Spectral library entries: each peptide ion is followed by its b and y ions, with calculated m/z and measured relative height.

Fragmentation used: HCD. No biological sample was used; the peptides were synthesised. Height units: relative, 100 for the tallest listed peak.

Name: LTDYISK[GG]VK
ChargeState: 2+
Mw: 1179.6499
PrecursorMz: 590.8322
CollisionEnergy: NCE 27
masses: [966.525,575.351,688.435,851.499,215.139,1067.573,330.166,493.229,534.290,488.319,606.313,147.113,246.181,483.766,1034.552,426.253]
heights: [100,67,51,32,31,31,20,15,13,9,7,6,5,5,4,2]
ann: ["y7","y4","y5","y6","b2","y8","b3","b4","y8^2","y3","b5","y1","y2","y7^2","b8","y6^2"]

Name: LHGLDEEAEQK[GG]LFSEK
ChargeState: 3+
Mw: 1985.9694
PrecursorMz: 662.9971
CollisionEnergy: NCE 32
masses: [251.150,623.340,363.187,794.368,510.256,665.325,147.113,994.448,993.536,276.155,536.283,308.172,1193.616,868.921,661.833,397.688,421.256]
heights: [100,78,77,77,71,44,40,32,30,28,23,19,15,12,10,9,8]
ann: ["b2","y5","y3","b7","y4","b6","y1","b9","y7","y2","b5","b3","y9","y14^2","y10^2","b7^2","b4"]

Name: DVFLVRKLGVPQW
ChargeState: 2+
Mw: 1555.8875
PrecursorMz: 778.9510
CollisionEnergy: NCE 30
masses: [430.208,1127.693,362.171,676.906,971.604,215.103,333.156,1028.625,475.255,671.903,721.438,858.520,1082.647,612.877,730.425,983.578,1195.731,205.097,529.277,574.324,598.369]
heights: [100,68,14,10,10,8,8,8,7,7,7,5,5,3,3,3,3,2,2,2,2]
ann: ["y3","b10","b3","b12^2","b8","b2","y2","b9","b4","y11^2","y12^2","b7","y9","b11^2","b6","y8","y10","y1","y4","b5","y10^2"]

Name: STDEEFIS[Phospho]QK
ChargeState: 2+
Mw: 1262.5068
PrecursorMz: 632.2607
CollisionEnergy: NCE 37
masses: [189.087,442.170,147.113,304.114,275.171,433.157]
heights: [100,46,40,30,23,13]
ann: ["b2","y3","y1","b3","y2","b4"]

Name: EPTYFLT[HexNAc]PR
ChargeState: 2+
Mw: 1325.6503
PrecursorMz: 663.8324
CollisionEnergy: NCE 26
masses: [272.172,328.150,751.366,1100.562,175.119,491.214]
heights: [100,9,9,5,4,4]
ann: ["y2","b3","b6","y7","y1","b4"]

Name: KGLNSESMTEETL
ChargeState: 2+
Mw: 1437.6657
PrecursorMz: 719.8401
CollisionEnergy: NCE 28
masses: [233.150,1206.531,1077.488,948.445,847.398,654.293,132.102,603.769,629.325,539.248,474.726,716.357,362.192,1307.578,413.251,500.283,299.208,491.235,592.282]
heights: [100,75,69,53,51,28,24,21,18,16,13,12,10,8,5,4,3,3,2]
ann: ["y2","b11","b10","b9","b8","b12^2","y1","b11^2","b6","b10^2","b9^2","b7","y3","b12","b4","b5","b3","y4","y5"]

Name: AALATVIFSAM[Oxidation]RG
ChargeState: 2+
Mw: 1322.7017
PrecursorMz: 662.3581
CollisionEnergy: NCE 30
masses: [797.397,684.313,256.166,997.514,537.245,896.466,1068.551,327.203,428.250,527.319,143.081,450.213,379.176,232.140,1181.635,399.202,640.403]
heights: [100,75,72,48,40,36,25,23,14,12,11,11,4,3,3,2,2]
ann: ["y7","y6","b3","y9","y5","y8","y10","b4","b5","b6","b2","y4","y3","y2","y11","y7^2","b7"]

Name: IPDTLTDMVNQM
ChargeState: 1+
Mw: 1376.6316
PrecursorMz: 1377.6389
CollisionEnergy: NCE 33
masses: [756.377,427.219,887.418,540.303,326.171,986.486,211.144,392.160,641.350,278.117,1100.529]
heights: [100,85,32,21,12,12,11,11,11,7,6]
ann: ["b7","b4","b8","b5","b3","b9","b2","y3","b6","y2","b10"]

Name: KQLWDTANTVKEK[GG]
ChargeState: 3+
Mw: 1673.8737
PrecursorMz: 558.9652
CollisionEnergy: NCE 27
masses: [772.399,617.362,518.293,843.436,832.452,718.409,671.351,529.767,957.479,370.245,386.703,556.324,261.156,707.870,416.730,359.708,390.198,1058.526,653.325,903.489,479.243,257.161,422.222,643.349,309.184,452.248,502.772,336.179,709.867,1157.595,1004.537,1305.643,1119.564]
heights: [100,91,82,76,75,69,50,35,30,26,23,23,21,21,17,14,12,11,9,9,8,7,7,7,5,5,5,4,4,4,3,3,2]
ann: ["b6","y4","y3","b7","y6","y5","b5","b9^2","b8","b3","b6^2","b4","y1","b12^2","y6^2","y5^2","y2","b9","y10^2","y7","b8^2","b2","b7^2","b11^2","y4^2","y7^2","y8^2","b5^2","y11^2","b10","y8","y10","y9"]

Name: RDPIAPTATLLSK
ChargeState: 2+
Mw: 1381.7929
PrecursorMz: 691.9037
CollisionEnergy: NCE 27
masses: [272.135,234.145,1036.579,1149.663,1111.672,553.309,923.495,462.251,347.229,830.498,1236.695,147.113,518.793,618.851,575.335,822.447,482.272,460.313,561.361,650.362,901.535,411.727,751.410,1226.699,632.398]
heights: [100,93,74,68,65,46,42,39,38,25,25,24,18,17,15,15,12,11,10,10,8,7,6,6,3]
ann: ["b2","y2","b10","b11","y11","b5","b9","b9^2","y3","y8","b12","y1","b10^2","b12^2","b11^2","b8","b4","y4","y5","b6","y9","b8^2","b7","y12","y6"]